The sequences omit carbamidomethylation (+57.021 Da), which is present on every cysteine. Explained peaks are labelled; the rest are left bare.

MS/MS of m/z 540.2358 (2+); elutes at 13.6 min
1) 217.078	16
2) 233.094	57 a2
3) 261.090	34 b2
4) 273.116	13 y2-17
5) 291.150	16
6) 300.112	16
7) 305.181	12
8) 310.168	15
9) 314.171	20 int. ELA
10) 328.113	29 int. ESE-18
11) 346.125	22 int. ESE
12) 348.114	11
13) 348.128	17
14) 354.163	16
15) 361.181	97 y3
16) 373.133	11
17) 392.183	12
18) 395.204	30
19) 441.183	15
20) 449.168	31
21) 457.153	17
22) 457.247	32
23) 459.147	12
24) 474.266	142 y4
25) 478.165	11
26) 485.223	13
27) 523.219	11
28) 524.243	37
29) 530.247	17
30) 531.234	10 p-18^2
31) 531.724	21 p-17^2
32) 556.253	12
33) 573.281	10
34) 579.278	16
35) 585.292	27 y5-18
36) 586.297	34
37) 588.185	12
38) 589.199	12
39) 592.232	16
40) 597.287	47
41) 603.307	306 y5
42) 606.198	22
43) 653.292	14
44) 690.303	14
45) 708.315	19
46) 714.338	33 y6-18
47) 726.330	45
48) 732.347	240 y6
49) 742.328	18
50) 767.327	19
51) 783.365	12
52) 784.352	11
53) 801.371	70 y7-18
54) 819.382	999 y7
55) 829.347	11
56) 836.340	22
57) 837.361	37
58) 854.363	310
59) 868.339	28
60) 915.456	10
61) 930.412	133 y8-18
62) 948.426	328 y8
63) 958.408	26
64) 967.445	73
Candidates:
- MESEELADR 99%
Modified residues: none
Chemical formula: C42H70N12O19S
Intensity explained: 68%
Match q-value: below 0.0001
From protein: Ectonucleoside triphosphate diphosphohydrolase 1 (ENTPD1, P49961)
Species: Homo sapiens
Observed mass: 1078.457 Da
Residues whose order the peaks leave open: A7-R9
Likely co-fragmented peptide: IISNEEGYR (2+), giving 395.204 -> y3; 524.243 -> y4; 767.327 -> y6; 854.363 -> y7; 967.445 -> y8

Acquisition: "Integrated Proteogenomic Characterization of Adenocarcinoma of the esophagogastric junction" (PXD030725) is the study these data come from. Derived from Homo sapiens. Proteins were cut into peptides with trypsin. Recorded on autoflex.